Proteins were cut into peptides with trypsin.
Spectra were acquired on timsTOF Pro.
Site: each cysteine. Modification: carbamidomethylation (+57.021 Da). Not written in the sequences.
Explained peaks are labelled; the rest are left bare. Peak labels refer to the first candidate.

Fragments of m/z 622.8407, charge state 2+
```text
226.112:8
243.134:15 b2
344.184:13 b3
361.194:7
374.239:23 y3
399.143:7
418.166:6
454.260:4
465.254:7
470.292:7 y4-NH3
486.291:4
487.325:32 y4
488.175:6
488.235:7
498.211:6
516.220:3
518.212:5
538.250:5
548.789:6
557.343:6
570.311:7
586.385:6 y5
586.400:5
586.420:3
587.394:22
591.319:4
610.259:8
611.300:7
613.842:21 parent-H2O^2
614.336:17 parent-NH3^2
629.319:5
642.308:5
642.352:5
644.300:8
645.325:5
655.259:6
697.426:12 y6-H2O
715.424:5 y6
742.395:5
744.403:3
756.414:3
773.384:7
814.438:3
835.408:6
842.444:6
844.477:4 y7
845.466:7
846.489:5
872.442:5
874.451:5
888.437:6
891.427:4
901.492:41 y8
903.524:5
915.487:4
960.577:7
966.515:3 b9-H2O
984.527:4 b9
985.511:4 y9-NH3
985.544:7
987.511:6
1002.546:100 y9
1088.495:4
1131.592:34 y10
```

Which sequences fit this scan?
IETGEEVLLNK, 99%

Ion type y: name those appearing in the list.
y3, y4, y5, y6, y7, y8, y9 and y10.